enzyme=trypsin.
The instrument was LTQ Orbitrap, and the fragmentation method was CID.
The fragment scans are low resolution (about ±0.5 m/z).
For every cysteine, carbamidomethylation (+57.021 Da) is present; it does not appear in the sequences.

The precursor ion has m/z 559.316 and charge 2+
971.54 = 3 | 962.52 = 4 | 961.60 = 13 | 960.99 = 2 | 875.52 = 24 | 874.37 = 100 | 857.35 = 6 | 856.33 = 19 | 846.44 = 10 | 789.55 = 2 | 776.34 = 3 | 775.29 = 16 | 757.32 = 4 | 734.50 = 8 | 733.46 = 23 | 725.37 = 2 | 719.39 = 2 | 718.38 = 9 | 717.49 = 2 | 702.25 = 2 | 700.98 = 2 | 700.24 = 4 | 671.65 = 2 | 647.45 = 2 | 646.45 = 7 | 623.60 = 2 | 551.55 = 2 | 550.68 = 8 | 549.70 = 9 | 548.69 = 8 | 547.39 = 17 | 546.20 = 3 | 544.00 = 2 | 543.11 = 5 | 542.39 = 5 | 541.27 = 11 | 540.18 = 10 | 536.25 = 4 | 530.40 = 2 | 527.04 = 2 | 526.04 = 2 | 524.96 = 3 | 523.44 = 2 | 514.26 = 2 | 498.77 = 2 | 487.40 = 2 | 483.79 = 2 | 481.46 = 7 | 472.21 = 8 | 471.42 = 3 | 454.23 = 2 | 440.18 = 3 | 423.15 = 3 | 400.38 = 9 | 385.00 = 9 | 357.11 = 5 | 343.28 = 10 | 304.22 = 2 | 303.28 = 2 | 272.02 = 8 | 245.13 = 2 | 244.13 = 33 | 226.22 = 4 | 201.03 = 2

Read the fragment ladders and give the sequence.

The neutral mass of the precursor (m/z 559.316, 2+) is 1116.617 Da.

y ions: C-terminus first, starting mass water plus a proton (19.018):
y ion 343.28: +324.26 = a gap (residues unknown)
y ion 400.38: +57.10 = G
y ion 547.39: +147.01 = F
y ion 646.45: +99.06 = V
y ion 733.46: +87.01 = S
y ion 846.44: +112.98 = L/I
y ion 961.60: +115.16 = D
The last y ion falls 156.02 short of MH+, which corresponds to tentatively R, or G + V, order unknown

The b ladder begins at 1.007 (a proton) and is read from the N-terminus:
b ion 272.02: +271.01 = tentatively D + R, order unknown
b ion 385.00: +112.98 = L/I
b ion 472.21: +87.21 = S
b ion 718.38: +246.17 = tentatively D + M, or F + V, or M(+15.99) + V, order unknown
b ion 775.29: +56.91 = G
b ion 874.37: +99.08 = V
b ion 971.54: +97.17 = P
Last b ion to MH+ minus water: 128.07 = K/Q

That gives <gap 156.02>DLSVFGVP(K/Q); these steps do not settle the rest. Each L may be isoleucine.

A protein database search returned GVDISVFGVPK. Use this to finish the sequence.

The gap of 156.02 is GV, calculated 156.090.
Total: 1116.618 Da calculated, 1116.617 Da from the precursor.

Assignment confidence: very high
Identified fragments:
  226.22 y2-H2O
  244.13 y2 or a3
  272.02 b3
  343.28 y3
  357.11 a4
  385.00 b4
  400.38 y4
  472.21 b5
  481.46 y9++
  530.40 y5-NH3
  547.39 y5
  646.45 y6
  647.45 y6 13C
  700.24 b7-H2O
  718.38 b7
  719.39 b7 13C
  733.46 y7
  734.50 y7 13C
  757.32 b8-H2O
  775.29 b8
  776.34 b8 13C
  846.44 y8
  856.33 b9-H2O
  857.35 b9-H2O 13C
  874.37 b9
  875.52 b9 13C
  961.60 y9
  962.52 y9 13C
  971.54 b10